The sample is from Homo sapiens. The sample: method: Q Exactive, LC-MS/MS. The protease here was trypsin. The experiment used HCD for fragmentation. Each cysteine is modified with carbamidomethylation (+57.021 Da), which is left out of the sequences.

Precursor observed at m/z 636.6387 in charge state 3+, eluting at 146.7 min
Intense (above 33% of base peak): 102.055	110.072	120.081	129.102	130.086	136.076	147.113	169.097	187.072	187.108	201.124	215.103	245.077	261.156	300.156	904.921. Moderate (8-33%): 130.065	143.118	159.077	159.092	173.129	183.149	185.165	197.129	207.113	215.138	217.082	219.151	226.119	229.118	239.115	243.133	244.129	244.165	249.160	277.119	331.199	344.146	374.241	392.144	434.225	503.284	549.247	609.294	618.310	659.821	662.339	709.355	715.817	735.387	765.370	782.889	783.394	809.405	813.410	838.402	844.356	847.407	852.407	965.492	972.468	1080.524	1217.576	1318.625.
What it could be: {"VDEFVTHN[+0.9840]LSFDEINK": "very high, 99%"}
Modified residues: deamidation on N8; Precursor error: -0.3 ppm; Intensity explained: 70%; Bonds covered: 15 of 15; Species: Homo sapiens; Precursor neutral mass: 1906.894 Da
Identified fragments: 102.06 Imm-E | 110.07 Imm-H | 120.08 Imm-F | 129.10 y1-H2O | 130.09 y1-NH3 | 147.11 y1 | 173.13 int. VT-CO | 187.11 a2 | 201.12 int. VT | 215.10 b2 | 215.14 int. EI-CO | 217.08 int. DE-CO | 229.12 int. N[+0.9840]L | 239.12 int. TH | 243.13 int. EI | 244.13 y2-NH3 | 245.08 int. DE | 261.16 y2 | 277.12 int. EF | 344.15 b3 | 374.24 y3 | 392.14 int. DEF | 503.28 y4 | 609.29 y10++ | 618.31 y5 | 659.82 y11++ | 709.36 y12++ | 765.37 y6 | 782.89 y13++ | 783.39 y13++ iso1 | 838.40 y14-H2O++ | 847.41 y14++ | 852.41 y7 | 904.92 y15++ | 965.49 y8 | 1080.52 y9 | 1217.58 y10 | 1318.63 y11